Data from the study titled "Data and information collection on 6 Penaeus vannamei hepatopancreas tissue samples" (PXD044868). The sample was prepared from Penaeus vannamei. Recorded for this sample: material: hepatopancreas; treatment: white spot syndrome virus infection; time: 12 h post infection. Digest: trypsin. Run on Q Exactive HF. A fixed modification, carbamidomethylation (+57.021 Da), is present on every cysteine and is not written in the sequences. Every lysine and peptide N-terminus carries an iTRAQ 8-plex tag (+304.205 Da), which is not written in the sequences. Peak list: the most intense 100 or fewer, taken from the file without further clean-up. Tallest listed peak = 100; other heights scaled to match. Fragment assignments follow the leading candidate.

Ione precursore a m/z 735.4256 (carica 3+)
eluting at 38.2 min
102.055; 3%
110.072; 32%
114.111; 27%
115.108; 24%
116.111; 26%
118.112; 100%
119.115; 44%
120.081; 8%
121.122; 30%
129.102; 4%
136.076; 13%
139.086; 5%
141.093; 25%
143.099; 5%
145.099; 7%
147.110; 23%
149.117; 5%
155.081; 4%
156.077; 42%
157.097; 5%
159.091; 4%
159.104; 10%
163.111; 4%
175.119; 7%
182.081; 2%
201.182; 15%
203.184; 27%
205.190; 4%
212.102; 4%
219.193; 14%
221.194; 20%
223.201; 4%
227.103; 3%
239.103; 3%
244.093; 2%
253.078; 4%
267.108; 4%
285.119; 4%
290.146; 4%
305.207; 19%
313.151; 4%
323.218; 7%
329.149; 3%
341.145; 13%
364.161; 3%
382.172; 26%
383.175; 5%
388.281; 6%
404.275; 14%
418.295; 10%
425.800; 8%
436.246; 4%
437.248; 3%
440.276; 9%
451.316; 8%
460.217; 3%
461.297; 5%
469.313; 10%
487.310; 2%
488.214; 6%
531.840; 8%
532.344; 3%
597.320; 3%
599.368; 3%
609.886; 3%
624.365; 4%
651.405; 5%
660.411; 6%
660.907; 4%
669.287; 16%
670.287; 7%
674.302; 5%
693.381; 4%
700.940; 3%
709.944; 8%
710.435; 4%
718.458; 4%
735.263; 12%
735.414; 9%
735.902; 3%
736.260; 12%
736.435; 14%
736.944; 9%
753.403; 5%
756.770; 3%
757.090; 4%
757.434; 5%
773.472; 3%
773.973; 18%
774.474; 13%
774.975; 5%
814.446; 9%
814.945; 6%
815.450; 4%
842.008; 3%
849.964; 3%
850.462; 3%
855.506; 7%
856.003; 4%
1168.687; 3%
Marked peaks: y1 +H 156.077, y2 +E 285.119, y3 +P 382.172, b1 +L 418.295, b2(2+) +K 425.800, b4(2+) +PD 531.840, b6(2+) +GV 609.886, b7(2+) +T 660.411, b8(2+) +V 709.944, b9(2+) +Q 773.973, b10(2+) +Y 855.506, y2-H2O 267.108, y3-H2O 364.161, b7-H2O(2+) 651.405, b8-H2O(2+) 700.940, E immonium 102.055, H immonium 110.072, Y immonium 136.076, reporter 114.111, reporter 115.108, reporter 116.111, reporter 118.112, reporter 119.115, reporter 121.122, y3 isotope 383.175, b4(2+) isotope 532.344, b7(2+) isotope 660.907, b9(2+) isotope 774.474, b9(2+) 2nd isotope 774.975, b10(2+) isotope 856.003
Best match: LKPDGVTVQYLPEH
Estimated confidence: confident
PTMs: only the fixed ones
Chemical formula: C87[13C]14H162N24[15N]2O28
Calculated mass: 2203.2462 Da
Precursor error: +4.0 ppm
Intensity explained: 50%
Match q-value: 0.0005
Peptide ends: one end was not made by the enzyme